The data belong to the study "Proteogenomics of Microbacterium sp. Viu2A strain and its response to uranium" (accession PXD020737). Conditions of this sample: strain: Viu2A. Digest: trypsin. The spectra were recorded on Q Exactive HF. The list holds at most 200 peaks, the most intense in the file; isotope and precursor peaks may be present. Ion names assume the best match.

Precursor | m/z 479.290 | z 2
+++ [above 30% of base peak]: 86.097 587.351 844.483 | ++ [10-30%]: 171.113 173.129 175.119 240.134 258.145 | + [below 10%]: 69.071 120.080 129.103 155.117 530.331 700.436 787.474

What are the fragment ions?
imm. L/I at 86.097, b(2) at 171.113, y(1) at 175.119, b(3)-H2O at 240.134, b(3) at 258.145, y(4) at 530.331, y(5) at 587.351, y(6) at 700.436, y(7) at 787.474, y(8) at 844.483

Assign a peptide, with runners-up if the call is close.
1. IGSLGLLER (99%)

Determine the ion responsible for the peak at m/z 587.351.
The peak at m/z 587.351 comes from y(5), that is, the last 5 residues (GLLER), charge 1+.